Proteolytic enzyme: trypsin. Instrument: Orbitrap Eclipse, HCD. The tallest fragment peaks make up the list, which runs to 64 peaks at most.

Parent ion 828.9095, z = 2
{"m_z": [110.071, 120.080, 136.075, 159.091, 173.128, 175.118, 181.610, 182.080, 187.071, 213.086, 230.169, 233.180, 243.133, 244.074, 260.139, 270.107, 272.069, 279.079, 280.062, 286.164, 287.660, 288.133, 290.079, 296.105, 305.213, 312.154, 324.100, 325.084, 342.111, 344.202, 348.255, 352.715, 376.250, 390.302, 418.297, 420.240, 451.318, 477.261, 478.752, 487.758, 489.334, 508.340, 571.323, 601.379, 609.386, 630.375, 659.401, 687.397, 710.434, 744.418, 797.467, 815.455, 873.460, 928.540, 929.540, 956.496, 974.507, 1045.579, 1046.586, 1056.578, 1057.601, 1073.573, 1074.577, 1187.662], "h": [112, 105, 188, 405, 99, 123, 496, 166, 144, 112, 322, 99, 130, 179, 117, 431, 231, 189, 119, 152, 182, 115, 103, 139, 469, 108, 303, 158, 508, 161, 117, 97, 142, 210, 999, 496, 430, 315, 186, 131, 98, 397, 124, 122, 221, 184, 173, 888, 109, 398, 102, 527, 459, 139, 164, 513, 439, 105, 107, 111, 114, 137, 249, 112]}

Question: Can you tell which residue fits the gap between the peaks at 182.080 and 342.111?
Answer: Observed difference: 160.031. Matching residue: cysteine (C) with carbamidomethylation. Residue mass: 160.031.

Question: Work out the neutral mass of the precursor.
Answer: The value is 1655.804 Da, the product of (m/z − 1.00728) and 2.

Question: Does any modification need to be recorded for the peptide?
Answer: Yes, record a TMTpro tag on the N-terminus and carbamidomethylation on C11.

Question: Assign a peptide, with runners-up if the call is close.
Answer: [TMTpro]-DGPLGETVLEC[Carbamidomethyl]Y
P(correct): 99%

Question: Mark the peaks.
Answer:
136.075 immonium Y
182.080 y1
305.213 intact tag
324.100 y2-H2O
342.111 y2
420.240 b1
477.261 b2
659.401 a4
687.397 b4
744.418 b5
873.460 b6
956.496 b7-H2O
974.507 b7
1045.579 a8
1046.586 a8 iso1
1073.573 b8